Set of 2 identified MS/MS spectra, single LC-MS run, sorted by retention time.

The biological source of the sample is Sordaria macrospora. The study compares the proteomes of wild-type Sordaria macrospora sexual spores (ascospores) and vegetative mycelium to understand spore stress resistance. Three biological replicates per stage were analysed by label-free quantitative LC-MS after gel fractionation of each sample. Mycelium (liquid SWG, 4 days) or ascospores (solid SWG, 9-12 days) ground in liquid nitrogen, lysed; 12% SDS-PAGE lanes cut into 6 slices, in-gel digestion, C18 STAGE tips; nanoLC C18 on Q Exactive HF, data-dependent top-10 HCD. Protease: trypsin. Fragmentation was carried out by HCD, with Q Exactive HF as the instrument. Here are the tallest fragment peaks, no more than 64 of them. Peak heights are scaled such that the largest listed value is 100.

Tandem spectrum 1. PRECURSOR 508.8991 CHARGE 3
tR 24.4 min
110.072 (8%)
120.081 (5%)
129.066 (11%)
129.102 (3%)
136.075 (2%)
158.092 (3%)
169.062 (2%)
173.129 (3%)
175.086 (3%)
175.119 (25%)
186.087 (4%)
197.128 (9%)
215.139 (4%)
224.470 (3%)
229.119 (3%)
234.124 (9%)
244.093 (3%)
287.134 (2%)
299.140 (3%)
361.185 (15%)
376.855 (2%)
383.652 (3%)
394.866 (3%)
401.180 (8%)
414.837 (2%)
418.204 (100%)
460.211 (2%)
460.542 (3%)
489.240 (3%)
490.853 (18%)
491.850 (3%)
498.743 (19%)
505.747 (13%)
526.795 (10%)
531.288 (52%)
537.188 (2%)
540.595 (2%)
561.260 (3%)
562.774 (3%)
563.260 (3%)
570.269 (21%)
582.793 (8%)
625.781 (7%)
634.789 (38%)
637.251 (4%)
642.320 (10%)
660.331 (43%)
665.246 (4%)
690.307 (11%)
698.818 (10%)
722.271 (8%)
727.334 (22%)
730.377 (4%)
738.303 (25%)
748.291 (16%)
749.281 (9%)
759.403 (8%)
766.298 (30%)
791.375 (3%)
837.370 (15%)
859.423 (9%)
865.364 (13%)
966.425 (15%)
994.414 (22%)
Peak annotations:
y1 +R	175.119
y3 +GE	361.185
y4 +G	418.204
y5 +I	531.288
y6 +E	660.331
y7 +V	759.403
y11^2	570.269
y12^2 +E	634.789
y13^2 +Q	698.818
y14^2 +G	727.334
b2 +AG	129.066
b5 +QEE[Cation:Na]	537.188
b7 +GA	665.246
b8 +T	766.298
b9 +V	865.364
b10 +E	994.414
y1-NH3	158.092
y2-NH3	287.134
y4-NH3	401.180
y6-H2O	642.320
y11-H2O^2	561.260
y12-H2O^2	625.781
y13-NH3^2	690.307
b8-H2O	748.291
a7	637.251
a8	738.303
a9	837.370
int. GQ	186.087
int. VE	229.119
int. GGE	244.093
Likeliest peptide: AGQEEGATVEIGGER with a sodium ion in place of a proton (+21.982 Da) (unlocalised) [probable]
Protein match: Aldehyde dehydrogenase (SMACR_08869, A0A8S8ZEQ2)

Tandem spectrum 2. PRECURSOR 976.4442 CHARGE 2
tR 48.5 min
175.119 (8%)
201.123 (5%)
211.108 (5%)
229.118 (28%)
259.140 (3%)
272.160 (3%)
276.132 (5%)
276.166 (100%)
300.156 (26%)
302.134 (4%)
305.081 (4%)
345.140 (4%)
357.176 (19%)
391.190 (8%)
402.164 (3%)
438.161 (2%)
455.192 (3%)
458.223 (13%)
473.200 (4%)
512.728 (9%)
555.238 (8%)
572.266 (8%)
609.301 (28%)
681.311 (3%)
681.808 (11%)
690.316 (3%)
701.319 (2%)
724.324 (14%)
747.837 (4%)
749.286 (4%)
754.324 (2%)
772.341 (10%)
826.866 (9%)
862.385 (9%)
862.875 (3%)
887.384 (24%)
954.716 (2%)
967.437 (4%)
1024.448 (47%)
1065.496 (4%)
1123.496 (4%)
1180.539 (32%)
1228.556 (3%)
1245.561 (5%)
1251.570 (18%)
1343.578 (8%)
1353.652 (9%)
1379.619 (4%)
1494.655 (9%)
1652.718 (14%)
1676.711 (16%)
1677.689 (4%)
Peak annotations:
y1 +R	175.119
y2 +T	276.166
y3 +D	391.190
y5 +FA	609.301
y6 +D	724.324
y7 +Y	887.384
y8 +H	1024.448
y9 +V	1123.496
y10 +G	1180.539
y11 +A	1251.570
y12 +Q	1379.619
y12^2	690.316
y13 +D	1494.655
y13^2	747.837
y15 +GT	1652.718
y15^2	826.866
y16^2 +A	862.385
b2 +[Formyl]-TV	229.118
b3 +A	300.156
b4 +G	357.176
b5 +T	458.223
b7 +DQ	701.319
b8 +A	772.341
b11 +GVH	1065.496
b12 +Y	1228.556
b13 +D	1343.578
b16 +FAD	1676.711
y2-NH3	259.140
y12-H2O^2	681.311
y12-NH3^2	681.808
b2-H2O	211.108
b6-H2O	555.238
b8-H2O	754.324
a2	201.123
a3	272.160
p-H2O^2	967.437
int. TDQ	345.140
int. GTDQ	402.164
Likeliest peptide: [Formyl]-TVAGTDQAGVHYDFADTR [probable]
Precursor error: +1.6 ppm
Protein match: nitric oxide dioxygenase (SMACR_05696, A0A8S8ZP45)